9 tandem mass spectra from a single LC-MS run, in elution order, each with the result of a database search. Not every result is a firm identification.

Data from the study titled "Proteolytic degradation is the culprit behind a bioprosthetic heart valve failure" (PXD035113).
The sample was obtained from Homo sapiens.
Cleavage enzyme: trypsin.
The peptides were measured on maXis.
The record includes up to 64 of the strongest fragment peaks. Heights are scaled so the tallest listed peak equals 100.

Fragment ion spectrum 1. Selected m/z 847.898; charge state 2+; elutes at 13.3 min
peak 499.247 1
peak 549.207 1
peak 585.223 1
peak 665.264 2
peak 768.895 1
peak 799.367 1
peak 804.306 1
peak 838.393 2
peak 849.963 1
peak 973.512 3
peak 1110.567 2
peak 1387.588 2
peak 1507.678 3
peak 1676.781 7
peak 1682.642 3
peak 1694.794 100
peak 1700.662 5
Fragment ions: 973.512 = y9, 1110.567 = y10 +H, 585.223 = b5, 1694.794 = precursor
Peptide call: ESSSH(+57.02)HPGIAEFPSR
Probability: 20%
Alternative assignments: (+57.02)-ESSSHHPGIAEFPSR (10%); E(+57.02)SSSHHPGIAEFPSR (5%); something else (65%)
Too few site-determining ions to place the modification firmly.
Measured neutral mass: 1693.781 Da

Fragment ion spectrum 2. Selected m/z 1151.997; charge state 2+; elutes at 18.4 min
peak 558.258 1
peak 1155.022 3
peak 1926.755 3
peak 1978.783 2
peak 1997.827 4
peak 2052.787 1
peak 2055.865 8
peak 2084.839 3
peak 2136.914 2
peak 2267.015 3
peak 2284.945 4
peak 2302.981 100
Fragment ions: 1926.755 = b16, 1997.827 = b17 +A, 2084.839 = b18 +S, 558.258 = b5-H2O, 2302.981 = precursor
Peptide call: FTPTETNKAEQC(+57.02)C(+57.02)EETASSI
Probability: 60%
Alternative assignments: something else (40%)
Measured neutral mass: 2301.979 Da

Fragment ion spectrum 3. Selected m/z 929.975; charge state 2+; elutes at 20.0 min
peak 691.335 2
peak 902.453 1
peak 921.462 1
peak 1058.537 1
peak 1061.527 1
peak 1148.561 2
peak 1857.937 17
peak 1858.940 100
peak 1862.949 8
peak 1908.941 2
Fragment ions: 902.453 = y8, 1058.537 = b9, 921.462 = precursor-NH3 2+, 1858.940 = precursor
Peptide call: KSELEEQLTPVAEETR
Probability: 60%
Alternative assignments: something else (40%)
Measured neutral mass: 1857.935 Da

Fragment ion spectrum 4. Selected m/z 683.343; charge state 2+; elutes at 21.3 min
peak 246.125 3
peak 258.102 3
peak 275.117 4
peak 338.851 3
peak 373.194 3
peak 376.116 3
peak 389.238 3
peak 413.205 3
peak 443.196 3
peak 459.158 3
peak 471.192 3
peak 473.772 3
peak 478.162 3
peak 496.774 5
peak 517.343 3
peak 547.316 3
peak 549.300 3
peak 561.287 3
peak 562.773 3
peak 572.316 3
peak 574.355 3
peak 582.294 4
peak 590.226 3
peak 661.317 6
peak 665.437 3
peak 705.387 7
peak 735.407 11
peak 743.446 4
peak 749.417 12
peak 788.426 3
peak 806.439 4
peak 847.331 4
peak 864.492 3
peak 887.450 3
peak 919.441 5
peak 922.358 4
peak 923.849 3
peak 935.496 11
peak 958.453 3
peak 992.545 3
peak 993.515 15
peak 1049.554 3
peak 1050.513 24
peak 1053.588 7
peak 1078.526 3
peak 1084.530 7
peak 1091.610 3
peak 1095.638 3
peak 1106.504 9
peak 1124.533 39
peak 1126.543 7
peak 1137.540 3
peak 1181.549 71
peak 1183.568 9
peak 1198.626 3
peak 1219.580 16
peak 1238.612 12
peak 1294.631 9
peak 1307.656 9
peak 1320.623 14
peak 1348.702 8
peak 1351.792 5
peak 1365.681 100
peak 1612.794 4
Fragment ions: 389.238 = y3 +ELK, 574.355 = y4 +K(+57.02), 705.387 = y5 +M, 806.439 = y6 +T, 935.496 = y7 +E, 1050.513 = y8 +D, 1181.549 = y9 +M, 1294.631 = y10 +L, 1106.504 = b9, 1219.580 = b10 +L, 788.426 = y6-H2O, 376.116 = int(MDE)
Peptide call: ALMDETMK(+57.02)ELK
Probability: 60%
Alternative assignments: ALMDETM(+57.02)KELK (10%); something else (30%)
Too few site-determining ions to place the modification firmly.
Measured neutral mass: 1364.671 Da

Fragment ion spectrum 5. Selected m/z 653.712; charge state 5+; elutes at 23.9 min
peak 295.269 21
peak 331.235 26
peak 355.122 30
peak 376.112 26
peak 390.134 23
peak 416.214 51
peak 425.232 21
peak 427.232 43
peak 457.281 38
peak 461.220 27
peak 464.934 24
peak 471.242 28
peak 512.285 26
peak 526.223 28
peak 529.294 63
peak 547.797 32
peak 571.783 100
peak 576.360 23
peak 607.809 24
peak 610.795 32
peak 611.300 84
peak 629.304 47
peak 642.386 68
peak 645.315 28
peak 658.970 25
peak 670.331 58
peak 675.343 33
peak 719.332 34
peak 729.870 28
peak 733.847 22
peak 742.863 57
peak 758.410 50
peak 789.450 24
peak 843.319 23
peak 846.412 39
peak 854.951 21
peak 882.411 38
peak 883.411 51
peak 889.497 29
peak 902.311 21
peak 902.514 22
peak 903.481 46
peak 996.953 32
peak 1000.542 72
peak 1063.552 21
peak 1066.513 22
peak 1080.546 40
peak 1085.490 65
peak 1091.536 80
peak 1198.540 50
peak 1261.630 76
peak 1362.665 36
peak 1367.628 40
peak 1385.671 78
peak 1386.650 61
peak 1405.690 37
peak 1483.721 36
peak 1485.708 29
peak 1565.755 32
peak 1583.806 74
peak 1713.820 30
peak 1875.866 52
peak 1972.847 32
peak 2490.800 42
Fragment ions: 416.214 = y4, 529.294 = y5 +I, 642.386 = y6 +I, 789.450 = y7 +F, 903.481 = y8 +N, 1000.542 = y9 +P, 571.783 = b9 2+, 1385.671 = b11 +NE, 742.863 = b12 2+ +V, 1583.806 = b13 +V, 1875.866 = b15 +EY, 629.304 = y11-NH3 2+, 882.411 = y15-NH3 2+, 1367.628 = b11-H2O, 733.847 = b12-H2O 2+, 1565.755 = b13-H2O
Peptide call: EIRKEEYGHNEVVEYDC(+57.02)NPNFIIN(+0.98)GPK
Probability: 80%
Alternative assignments: something else (20%)
Measured neutral mass: 3263.524 Da

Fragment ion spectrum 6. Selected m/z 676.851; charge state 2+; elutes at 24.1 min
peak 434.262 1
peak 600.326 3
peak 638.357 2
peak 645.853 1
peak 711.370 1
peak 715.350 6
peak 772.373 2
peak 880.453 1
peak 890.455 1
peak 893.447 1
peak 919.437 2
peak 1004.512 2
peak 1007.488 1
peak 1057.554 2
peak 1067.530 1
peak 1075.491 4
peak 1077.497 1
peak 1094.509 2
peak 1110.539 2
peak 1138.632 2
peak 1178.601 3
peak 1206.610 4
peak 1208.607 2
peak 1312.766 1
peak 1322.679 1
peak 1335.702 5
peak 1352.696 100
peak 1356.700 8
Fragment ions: 434.262 = y4, 638.357 = y6 +GF, 600.326 = b5, 715.350 = b6 +D, 772.373 = b7 +G, 919.437 = b8 +F, 1206.610 = b11 +SSL, 1178.601 = y11-H2O, 1075.491 = b10-H2O, 1352.696 = precursor
Peptide call: RGWVTDGFSSLK
Probability: 90%
PTMs: none
From protein: Apolipoprotein C-III (APOC3, P02656)
Measured neutral mass: 1351.687 Da
Residues whose order the peaks leave open: R1-T5, S9-L11

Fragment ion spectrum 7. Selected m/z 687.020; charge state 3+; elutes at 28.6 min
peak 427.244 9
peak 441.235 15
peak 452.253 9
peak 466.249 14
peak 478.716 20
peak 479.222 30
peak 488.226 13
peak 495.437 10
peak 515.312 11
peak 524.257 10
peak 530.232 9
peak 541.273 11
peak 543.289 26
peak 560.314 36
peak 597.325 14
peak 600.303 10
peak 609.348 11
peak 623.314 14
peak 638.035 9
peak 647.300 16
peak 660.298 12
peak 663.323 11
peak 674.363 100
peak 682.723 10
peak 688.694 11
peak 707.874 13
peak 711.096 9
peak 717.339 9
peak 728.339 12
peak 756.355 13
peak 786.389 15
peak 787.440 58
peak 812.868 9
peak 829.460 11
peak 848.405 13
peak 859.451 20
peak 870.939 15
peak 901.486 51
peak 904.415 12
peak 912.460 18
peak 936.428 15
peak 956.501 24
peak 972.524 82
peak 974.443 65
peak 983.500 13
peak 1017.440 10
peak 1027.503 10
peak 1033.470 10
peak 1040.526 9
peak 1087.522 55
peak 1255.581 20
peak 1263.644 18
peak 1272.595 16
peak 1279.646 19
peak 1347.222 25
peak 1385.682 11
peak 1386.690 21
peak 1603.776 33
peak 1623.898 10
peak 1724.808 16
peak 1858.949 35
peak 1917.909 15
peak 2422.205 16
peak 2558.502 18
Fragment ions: 560.314 = y4, 674.363 = y5 +N, 787.440 = y6 +I, 901.486 = y7 +N, 972.524 = y8 +A, 1858.949 = y16, 974.443 = b9, 1087.522 = b10 +L, 1272.595 = b12 +AN, 1385.682 = b13 +I, 543.289 = y4-NH3, 870.939 = y15-NH3 2+, 597.325 = b6-H2O, 478.716 = b9-H2O 2+, 1255.581 = b12-NH3
Peptide call: SLTGKQEDDLANINQWVK
Probability: 90%
PTMs: none
From protein: Alpha-2-antiplasmin (SERPINF2, P08697)
Measured neutral mass: 2058.038 Da
Residues whose order the peaks leave open: S1-L2, T3-D9, Q15-K18

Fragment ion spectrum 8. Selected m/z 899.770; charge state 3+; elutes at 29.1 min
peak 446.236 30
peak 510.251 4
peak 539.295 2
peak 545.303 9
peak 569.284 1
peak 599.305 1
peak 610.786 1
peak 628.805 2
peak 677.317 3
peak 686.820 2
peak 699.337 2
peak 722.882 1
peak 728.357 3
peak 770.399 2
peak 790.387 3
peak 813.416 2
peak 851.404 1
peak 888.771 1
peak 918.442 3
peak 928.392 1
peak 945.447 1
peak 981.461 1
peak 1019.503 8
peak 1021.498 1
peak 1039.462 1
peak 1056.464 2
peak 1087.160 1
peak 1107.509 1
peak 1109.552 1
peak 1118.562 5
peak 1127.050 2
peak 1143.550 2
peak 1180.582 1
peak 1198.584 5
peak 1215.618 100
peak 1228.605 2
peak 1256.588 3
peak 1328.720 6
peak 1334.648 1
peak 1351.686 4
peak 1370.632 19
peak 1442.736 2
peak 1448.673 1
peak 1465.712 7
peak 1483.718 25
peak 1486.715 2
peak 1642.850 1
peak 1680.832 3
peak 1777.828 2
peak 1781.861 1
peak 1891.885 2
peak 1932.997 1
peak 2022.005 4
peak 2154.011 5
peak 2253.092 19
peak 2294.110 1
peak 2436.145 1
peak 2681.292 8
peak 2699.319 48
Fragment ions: 446.236 = y4, 545.303 = y5 +V, 790.387 = y7 +NM, 928.392 = b8, 1056.464 = b9 +Q, 1256.588 = b11 +SI, 628.805 = b11 2+, 1370.632 = b12 +N, 1483.718 = b13 +I, 2436.145 = b22, 1465.712 = b13-H2O, 945.447 = b17-H2O 2+
Peptide call: EKFSDASYQSINIP(+15.99)VTQ(-17.03)NMVPSSR
Probability: 25%
Alternative assignments: EKFSDASYQSINIPVTQN(-17.03)M(+15.99)VPSSR (10%); EKFSDASYQSINIPVTQ(-17.03)NM(+15.99)VPSSR (5%); something else (60%)
Too few site-determining ions to place the modification firmly.
Measured neutral mass: 2696.288 Da

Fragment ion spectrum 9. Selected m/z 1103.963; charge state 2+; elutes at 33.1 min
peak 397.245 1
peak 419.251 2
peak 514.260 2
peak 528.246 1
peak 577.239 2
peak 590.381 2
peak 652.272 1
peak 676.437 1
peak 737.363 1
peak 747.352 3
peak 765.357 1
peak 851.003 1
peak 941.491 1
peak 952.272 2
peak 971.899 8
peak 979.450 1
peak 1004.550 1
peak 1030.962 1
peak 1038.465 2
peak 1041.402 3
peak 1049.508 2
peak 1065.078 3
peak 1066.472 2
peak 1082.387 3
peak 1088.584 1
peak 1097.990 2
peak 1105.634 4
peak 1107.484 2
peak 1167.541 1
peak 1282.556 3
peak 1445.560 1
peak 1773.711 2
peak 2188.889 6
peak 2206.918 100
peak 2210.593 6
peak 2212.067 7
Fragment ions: 419.251 = y3 +MLR, 1038.465 = y9, 1282.556 = y11 +DE, 971.899 = y17 2+, 652.272 = b6, 765.357 = b7 +I, 577.239 = b5-H2O, 747.352 = b7-H2O, 737.363 = a7, 2206.918 = precursor
Peptide call: TYGLC(+57.02)GIC(+57.02)DEN(+0.98)GANDFMLR
Probability: 55%
Alternative assignments: TYGLC(+57.02)GIC(+57.02)DENGAN(+0.98)DFMLR (15%); something else (30%)
Too few site-determining ions to place the modification firmly.
Measured neutral mass: 2205.911 Da